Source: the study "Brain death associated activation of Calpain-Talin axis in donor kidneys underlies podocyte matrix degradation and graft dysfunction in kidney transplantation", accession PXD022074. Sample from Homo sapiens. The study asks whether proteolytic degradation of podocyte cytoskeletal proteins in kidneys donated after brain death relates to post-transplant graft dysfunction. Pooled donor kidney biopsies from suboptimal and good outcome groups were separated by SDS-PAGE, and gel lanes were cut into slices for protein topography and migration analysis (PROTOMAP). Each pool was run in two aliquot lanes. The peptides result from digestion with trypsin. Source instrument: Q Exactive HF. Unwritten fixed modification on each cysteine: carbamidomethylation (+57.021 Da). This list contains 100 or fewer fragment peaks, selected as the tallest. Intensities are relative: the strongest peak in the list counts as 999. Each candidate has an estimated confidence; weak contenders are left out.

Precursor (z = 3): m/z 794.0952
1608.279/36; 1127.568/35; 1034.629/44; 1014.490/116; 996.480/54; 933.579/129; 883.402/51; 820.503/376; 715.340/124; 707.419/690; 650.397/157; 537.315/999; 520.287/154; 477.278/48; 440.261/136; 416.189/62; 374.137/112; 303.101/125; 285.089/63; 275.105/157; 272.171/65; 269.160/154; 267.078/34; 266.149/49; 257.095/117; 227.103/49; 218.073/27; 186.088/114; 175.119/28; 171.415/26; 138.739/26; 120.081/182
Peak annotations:
y5 537.315
y7 707.419
y8 820.503
imm F 120.081
y6 650.397
a2 275.105
y5-17 520.287
y5^2+ 269.160
y4 440.261
y9 933.579
b2 303.101
b13-18^2+ 715.340
b9 1014.490
int(GQ) 186.088
b3 374.137
y2 272.171
b2-18 285.089
b9-18 996.480
b8-18 883.402
int(PPA) 266.149
y10 1034.629
y1 175.119
Assignment: (+26.02)-EM(+15.99)AGDNKLLGQFTLIGIPPAPR
Match probability: 0.90
Modifications: an acetaldehyde adduct on the N-terminus and oxidation on M2; Calculated monoisotopic mass: 2379.2621 Da; Share of listed intensity explained: 90%; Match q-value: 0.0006; From protein: Stress-70 protein, mitochondrial (HSPA9, P38646); Taxon: Homo sapiens; Measured neutral mass: 2379.264 Da; Stretches of unproven order: E1-M2, G4-L9, G10-F12, P19-A20